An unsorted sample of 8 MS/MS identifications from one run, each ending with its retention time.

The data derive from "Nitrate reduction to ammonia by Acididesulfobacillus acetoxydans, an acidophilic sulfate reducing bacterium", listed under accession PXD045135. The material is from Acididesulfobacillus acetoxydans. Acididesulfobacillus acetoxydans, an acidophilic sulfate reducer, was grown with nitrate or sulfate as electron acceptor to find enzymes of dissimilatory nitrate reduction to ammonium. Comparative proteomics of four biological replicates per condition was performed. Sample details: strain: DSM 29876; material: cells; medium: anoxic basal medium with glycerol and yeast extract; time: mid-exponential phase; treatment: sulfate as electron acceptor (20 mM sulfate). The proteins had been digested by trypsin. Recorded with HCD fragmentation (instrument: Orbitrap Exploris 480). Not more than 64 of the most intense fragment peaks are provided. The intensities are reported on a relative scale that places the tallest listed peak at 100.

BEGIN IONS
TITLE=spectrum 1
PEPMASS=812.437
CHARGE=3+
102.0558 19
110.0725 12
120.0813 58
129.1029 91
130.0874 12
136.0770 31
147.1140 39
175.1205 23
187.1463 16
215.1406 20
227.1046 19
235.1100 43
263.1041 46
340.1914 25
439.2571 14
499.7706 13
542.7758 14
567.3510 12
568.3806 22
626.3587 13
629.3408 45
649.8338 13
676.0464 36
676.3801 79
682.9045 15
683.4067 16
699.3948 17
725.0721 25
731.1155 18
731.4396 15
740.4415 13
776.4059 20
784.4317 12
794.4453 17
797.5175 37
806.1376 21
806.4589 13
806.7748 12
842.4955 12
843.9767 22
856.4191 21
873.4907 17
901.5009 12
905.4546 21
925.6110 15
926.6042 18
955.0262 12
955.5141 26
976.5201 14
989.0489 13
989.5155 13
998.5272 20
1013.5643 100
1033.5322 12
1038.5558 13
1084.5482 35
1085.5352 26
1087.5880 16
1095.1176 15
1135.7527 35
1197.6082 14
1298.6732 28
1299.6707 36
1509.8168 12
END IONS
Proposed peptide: DFFPEIVKANLQKEFPSGNVR
Confidence: 99%
Other candidates: none
Explained peaks: 102.0558 -> immonium E, 120.0813 -> immonium F, 175.1205 -> y1, 235.1100 -> a2, 263.1041 -> b2, 340.1914 -> PEI internal, 439.2571 -> PEIV internal, 567.3510 -> PEIVK internal, 629.3408 -> y6, 676.0464 -> y18³⁺, 676.3801 -> y18³⁺ M+1, 725.0721 -> y19³⁺, 776.4059 -> y7, 794.4453 -> y14²⁺, 843.9767 -> y15²⁺, 905.4546 -> y8, 976.5201 -> b8, 1013.5643 -> y18²⁺
Further peaks fit a co-eluting peptide: AGDLRVEDVELTPLKPLEVLVK [z=3] - 147.1140 -> y1, 797.5175 -> y7, 856.4191 -> b8, 925.6110 -> y8, 1135.7527 -> y10, 1298.6732 -> b12
RT (min): 36.5

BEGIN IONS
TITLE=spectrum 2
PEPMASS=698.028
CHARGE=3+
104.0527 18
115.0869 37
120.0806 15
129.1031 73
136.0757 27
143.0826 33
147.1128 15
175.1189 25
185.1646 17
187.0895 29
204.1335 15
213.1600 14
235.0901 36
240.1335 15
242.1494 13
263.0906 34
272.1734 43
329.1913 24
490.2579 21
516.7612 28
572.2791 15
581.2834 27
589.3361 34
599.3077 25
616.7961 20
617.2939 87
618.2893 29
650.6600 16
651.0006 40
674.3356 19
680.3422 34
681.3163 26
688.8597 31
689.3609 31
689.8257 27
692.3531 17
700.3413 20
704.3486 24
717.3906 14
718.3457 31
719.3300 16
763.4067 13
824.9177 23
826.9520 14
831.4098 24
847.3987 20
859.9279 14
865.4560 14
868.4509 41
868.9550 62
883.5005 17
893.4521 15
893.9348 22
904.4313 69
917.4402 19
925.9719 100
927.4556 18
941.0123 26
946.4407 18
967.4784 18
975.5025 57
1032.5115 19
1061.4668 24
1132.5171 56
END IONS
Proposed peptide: AAVDSGWREQKFQVGQTGK
Confidence: 99%
Other candidates: none
Explained peaks: 115.0869 -> a2, 120.0806 -> immonium F, 129.1031 -> y1-H2O, 143.0826 -> b2, 147.1128 -> y1, 204.1335 -> y2, 242.1494 -> b3, 490.2579 -> y5, 589.3361 -> y6, 692.3531 -> prec-NH3³⁺, 717.3906 -> y7, 824.9177 -> y14²⁺, 859.9279 -> y15-NH3²⁺, 868.4509 -> y15²⁺, 868.9550 -> y15²⁺ M+1, 917.4402 -> y16-NH3²⁺, 925.9719 -> y16²⁺, 975.5025 -> y17²⁺
RT (min): 18.1

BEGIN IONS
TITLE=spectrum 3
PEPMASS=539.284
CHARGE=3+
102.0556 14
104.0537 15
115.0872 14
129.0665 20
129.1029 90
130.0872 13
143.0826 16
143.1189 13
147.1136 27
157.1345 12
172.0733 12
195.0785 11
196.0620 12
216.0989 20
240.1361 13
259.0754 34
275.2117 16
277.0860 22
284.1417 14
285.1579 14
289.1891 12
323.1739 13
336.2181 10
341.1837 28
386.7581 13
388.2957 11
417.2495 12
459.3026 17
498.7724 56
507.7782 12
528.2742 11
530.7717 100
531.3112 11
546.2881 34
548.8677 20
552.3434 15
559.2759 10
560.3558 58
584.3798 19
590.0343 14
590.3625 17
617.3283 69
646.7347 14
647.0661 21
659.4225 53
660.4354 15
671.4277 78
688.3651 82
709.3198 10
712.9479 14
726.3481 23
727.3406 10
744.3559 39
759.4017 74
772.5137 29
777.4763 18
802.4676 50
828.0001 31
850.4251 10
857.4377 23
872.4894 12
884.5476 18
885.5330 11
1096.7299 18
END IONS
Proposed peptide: EKAQESALAAAEQAAK
Confidence: 99%
Other candidates: none
Explained peaks: 102.0556 -> a1, 129.1029 -> y1-H2O, 130.0872 -> y1-NH3, 147.1136 -> y1, 240.1361 -> b2-H2O, 289.1891 -> y3, 417.2495 -> y4, 528.2742 -> y5-H2O, 546.2881 -> y5, 617.3283 -> y6, 688.3651 -> y7, 726.3481 -> b7-H2O, 744.3559 -> b7, 759.4017 -> y8, 857.4377 -> b8, 872.4894 -> y9
Further peaks fit a co-eluting peptide: TNGLLTEEKAPVKLVTVGRK [z=4] - 216.0989 -> b2, 459.3026 -> y4, 560.3558 -> y5, 659.4225 -> y6, 1096.7299 -> y10
RT (min): 18.2

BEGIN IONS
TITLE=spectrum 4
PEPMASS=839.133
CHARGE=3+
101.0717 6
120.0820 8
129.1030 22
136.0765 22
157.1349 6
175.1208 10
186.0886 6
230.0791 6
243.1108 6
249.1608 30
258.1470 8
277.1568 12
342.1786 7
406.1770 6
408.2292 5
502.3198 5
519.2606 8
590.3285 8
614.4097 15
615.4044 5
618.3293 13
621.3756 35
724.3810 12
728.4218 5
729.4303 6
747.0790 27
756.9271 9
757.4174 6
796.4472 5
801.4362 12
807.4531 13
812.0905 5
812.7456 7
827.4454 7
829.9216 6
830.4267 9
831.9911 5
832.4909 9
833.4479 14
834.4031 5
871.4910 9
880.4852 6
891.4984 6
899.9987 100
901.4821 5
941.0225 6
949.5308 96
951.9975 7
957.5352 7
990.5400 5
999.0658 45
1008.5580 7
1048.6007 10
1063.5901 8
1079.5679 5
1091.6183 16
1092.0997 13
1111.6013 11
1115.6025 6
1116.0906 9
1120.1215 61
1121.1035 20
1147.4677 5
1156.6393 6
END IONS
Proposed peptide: LYGGQVVGQTGVDKRIDDLAAAIR
Confidence: 99%
Other candidates: none
Explained peaks: 101.0717 -> immonium Q, 136.0765 -> immonium Y, 175.1208 -> y1, 186.0886 -> GQ internal, 243.1108 -> GGQ internal, 249.1608 -> a2, 258.1470 -> TGV internal, 277.1568 -> b2, 342.1786 -> GGQV internal, 406.1770 -> YGGQ internal, 519.2606 -> b5, 614.4097 -> y6, 618.3293 -> b6, 621.3756 -> y11²⁺, 728.4218 -> y13²⁺, 729.4303 -> y7, 747.0790 -> y22³⁺, 756.9271 -> y14²⁺, 801.4362 -> y23³⁺, 807.4531 -> y15²⁺, 827.4454 -> y8-NH3, 833.4479 -> prec-NH3³⁺, 871.4910 -> y16²⁺, 891.4984 -> y17-NH3²⁺, 899.9987 -> y17²⁺, 941.0225 -> y18-NH3²⁺, 949.5308 -> y18²⁺, 957.5352 -> y9, 990.5400 -> y19-NH3²⁺, 999.0658 -> y19²⁺, 1091.6183 -> y21²⁺, 1111.6013 -> y22-NH3²⁺, 1120.1215 -> y22²⁺
RT (min): 30.5

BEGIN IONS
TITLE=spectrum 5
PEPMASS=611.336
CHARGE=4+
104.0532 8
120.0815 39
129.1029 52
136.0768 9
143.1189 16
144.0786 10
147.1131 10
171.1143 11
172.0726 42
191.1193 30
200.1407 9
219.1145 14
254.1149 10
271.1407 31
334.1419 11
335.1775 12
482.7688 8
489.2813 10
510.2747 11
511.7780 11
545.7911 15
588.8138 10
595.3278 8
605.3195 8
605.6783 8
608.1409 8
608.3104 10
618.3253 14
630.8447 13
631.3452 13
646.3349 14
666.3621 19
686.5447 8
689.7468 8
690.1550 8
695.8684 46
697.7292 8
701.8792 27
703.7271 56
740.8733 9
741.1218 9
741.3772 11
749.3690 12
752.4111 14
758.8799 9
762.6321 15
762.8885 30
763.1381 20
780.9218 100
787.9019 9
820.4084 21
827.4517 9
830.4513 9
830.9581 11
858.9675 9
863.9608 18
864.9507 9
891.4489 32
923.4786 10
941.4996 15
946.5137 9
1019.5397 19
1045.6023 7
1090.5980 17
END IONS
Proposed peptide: AFDPRVGPTVAAAVAKAAMESGVAR
Confidence: 99%
Other candidates: none
Explained peaks: 104.0532 -> immonium M, 120.0815 -> immonium F, 191.1193 -> a2, 219.1145 -> b2, 334.1419 -> b3, 335.1775 -> b6-NH3²⁺, 489.2813 -> y5, 510.2747 -> y10²⁺, 511.7780 -> b10-H2O²⁺, 545.7911 -> y11²⁺, 595.3278 -> y12²⁺, 618.3253 -> y6, 630.8447 -> y13²⁺, 631.3452 -> y13²⁺ M+1, 666.3621 -> y14²⁺, 701.8792 -> y15²⁺, 703.7271 -> y22³⁺, 749.3690 -> y7, 820.4084 -> y8, 891.4489 -> y9, 923.4786 -> b9-H2O, 941.4996 -> b9, 1019.5397 -> y10
RT (min): 38.2

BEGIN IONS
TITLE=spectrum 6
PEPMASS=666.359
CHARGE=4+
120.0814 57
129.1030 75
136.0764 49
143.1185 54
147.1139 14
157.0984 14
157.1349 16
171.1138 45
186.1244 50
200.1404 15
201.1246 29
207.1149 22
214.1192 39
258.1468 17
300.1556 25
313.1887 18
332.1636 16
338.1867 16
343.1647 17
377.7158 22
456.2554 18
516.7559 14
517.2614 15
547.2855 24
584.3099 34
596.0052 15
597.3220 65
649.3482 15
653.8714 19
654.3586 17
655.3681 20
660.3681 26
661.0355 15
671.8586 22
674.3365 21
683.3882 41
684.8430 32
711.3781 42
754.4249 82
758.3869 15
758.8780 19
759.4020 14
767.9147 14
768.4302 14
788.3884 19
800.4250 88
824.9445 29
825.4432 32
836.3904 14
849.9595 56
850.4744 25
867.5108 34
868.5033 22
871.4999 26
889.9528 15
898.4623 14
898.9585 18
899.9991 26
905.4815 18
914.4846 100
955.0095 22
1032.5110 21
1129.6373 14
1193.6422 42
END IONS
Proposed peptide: IRGEQVALM[Oxidation]NLDIPDGLM[Oxidation]NKFKK
Confidence: 99%
Other candidates: none
Explained peaks: 120.0814 -> immonium F, 129.1030 -> y1-H2O, 147.1139 -> y1, 332.1636 -> ALM[Oxidation] internal, 343.1647 -> NLD internal, 377.7158 -> b7²⁺, 456.2554 -> b4, 584.3099 -> b5, 597.3220 -> y10²⁺, 653.8714 -> y11²⁺, 683.3882 -> b6, 711.3781 -> y12²⁺, 754.4249 -> b7, 759.4020 -> y13-NH3²⁺, 767.9147 -> y13²⁺, 824.9445 -> y14²⁺, 825.4432 -> y14²⁺ M+1, 850.4744 -> b8-NH3, 867.5108 -> b8, 889.9528 -> y15-NH3²⁺, 898.4623 -> y15²⁺, 898.9585 -> y15²⁺ M+1, 955.0095 -> y16²⁺, 1129.6373 -> y10-CH4SO, 1193.6422 -> y10
RT (min): 26.3

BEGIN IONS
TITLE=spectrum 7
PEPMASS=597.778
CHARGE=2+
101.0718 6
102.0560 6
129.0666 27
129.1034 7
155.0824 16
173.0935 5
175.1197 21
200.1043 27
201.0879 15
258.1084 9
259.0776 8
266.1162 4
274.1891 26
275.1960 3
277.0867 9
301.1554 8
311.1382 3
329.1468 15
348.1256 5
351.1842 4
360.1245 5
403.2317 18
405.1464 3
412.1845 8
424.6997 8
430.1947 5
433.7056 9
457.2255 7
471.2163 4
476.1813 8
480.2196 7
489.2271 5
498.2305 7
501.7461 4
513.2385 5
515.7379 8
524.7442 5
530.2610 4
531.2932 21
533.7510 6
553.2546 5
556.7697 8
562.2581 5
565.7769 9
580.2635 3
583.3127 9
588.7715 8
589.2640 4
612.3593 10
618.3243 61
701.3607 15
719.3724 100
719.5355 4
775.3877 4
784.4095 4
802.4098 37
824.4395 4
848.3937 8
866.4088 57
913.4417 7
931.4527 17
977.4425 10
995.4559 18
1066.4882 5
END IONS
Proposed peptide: AGAEM[Oxidation]TSQEVR
Confidence: 99%
Other candidates: none
Explained peaks: 101.0718 -> a2, 102.0560 -> immonium E, 129.0666 -> b2, 173.0935 -> AE-CO internal, 175.1197 -> y1, 200.1043 -> b3, 201.0879 -> AE internal, 258.1084 -> QE internal, 259.0776 -> EM[Oxidation]-H2O internal, 274.1891 -> y2, 277.0867 -> EM[Oxidation] internal, 301.1554 -> y5-NH3²⁺, 311.1382 -> b4-H2O, 329.1468 -> b4, 348.1256 -> AEM[Oxidation] internal, 351.1842 -> y6-H2O²⁺, 403.2317 -> y3, 405.1464 -> GAEM[Oxidation] internal, 412.1845 -> b5-CH4SO, 424.6997 -> y7-H2O²⁺, 433.7056 -> y7²⁺, 476.1813 -> b5, 489.2271 -> y8-H2O²⁺, 498.2305 -> y8²⁺, 501.7461 -> y9-CH4SO²⁺, 524.7442 -> y9-H2O²⁺, 530.2610 -> y10-CH4SO²⁺, 531.2932 -> y4, 533.7510 -> y9²⁺, 553.2546 -> y10-H2O²⁺, 562.2581 -> y10²⁺, 565.7769 -> prec-CH4SO²⁺, 588.7715 -> prec-H2O²⁺, 589.2640 -> prec-NH3²⁺, 618.3243 -> y5, 701.3607 -> y6-H2O, 719.3724 -> y6, 802.4098 -> y7-CH4SO, 848.3937 -> y7-H2O, 866.4088 -> y7, 931.4527 -> y8-CH4SO, 977.4425 -> y8-H2O, 995.4559 -> y8, 1066.4882 -> y9
RT (min): 5.9

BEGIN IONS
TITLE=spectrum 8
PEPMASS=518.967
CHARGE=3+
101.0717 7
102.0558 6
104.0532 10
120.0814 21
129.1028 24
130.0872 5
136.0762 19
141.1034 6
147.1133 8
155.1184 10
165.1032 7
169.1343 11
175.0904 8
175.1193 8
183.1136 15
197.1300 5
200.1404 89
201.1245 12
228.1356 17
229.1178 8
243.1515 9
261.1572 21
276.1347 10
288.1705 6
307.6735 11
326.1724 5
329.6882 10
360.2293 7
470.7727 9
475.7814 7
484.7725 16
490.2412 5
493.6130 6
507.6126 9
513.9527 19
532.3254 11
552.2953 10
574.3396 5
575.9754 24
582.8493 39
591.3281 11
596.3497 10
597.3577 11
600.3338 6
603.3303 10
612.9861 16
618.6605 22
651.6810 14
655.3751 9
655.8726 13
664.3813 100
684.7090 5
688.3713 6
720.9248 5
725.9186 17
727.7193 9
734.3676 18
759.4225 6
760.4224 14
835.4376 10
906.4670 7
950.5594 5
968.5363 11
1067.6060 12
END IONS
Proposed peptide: NIYTILRSPHVNK
Confidence: 99%
Other candidates: none
Explained peaks: 129.1028 -> y1-H2O, 130.0872 -> y1-NH3, 136.0762 -> immonium Y, 147.1133 -> y1, 200.1404 -> a2, 228.1356 -> b2, 261.1572 -> y2, 360.2293 -> y3, 475.7814 -> y8²⁺, 532.3254 -> y9²⁺, 574.3396 -> y10-NH3²⁺, 582.8493 -> y10²⁺, 655.3751 -> y11-H2O²⁺, 655.8726 -> y11-NH3²⁺, 664.3813 -> y11²⁺, 720.9248 -> y12²⁺, 950.5594 -> y8
RT (min): 20.0